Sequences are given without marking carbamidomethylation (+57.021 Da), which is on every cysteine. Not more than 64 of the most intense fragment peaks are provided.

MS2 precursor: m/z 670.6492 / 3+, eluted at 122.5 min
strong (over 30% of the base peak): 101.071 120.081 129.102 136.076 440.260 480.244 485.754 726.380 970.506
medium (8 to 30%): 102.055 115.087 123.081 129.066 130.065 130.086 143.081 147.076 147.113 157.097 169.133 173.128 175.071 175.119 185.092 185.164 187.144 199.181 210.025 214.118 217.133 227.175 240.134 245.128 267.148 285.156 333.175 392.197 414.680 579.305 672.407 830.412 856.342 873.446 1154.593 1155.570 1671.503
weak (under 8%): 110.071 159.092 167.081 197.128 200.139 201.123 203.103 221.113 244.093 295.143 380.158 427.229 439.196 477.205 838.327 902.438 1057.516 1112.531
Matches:
1. SSQDM[+15.9949]KYPSPFFVFGEK - high, 99%
Mods: oxidation on M5; Elemental formula: C93H132N20O28S; Calculated monoisotopic mass: 2008.9241 Da; Precursor error: +0.8 ppm; Share of listed intensity explained: 64%; Cleavages seen: 10 of 16; From protein: ATP-dependent RNA helicase A (DHX9, Q08211); Location: 1032-1048; Species: Homo sapiens; Observed mass: 2008.926 Da; Order not fixed by the main ion series: Q3-Y7, G15-E16
Matched peaks:
147.113: y1 +K
333.175: y3 +GE
480.244: y4 +F
579.305: y5 +V
726.380: y6 +F
873.446: y7 +F
970.506: y8 +P
485.754: y8++
1057.516: y9 +S
1154.593: y10 +P
175.071: b2 +SS
856.342: b7
477.205: b8++ +P
129.102: y1-H2O
130.086: y1-NH3
838.327: b7-H2O
147.076: a2
157.097: internal PS-CO
167.081: internal PS-H2O
185.092: internal PS
217.133: internal PF-CO
244.093: internal QD
245.128: internal PF
267.148: internal FF-CO
295.143: internal FF
392.197: internal PFF
439.196: internal M[+15.9949]KY
101.071: imm Q
102.055: imm E
120.081: imm F
136.076: imm Y

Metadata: This one is from Homo sapiens. Sample conditions: strain: primary erythroid progenitor (CFU-E) cells; material: whole cell lysate; clinical group: healthy donor; treatment: unstimulated, growth factor deprived; method: label-free LC-MS/MS, Q Exactive. Precursors were fragmented using HCD.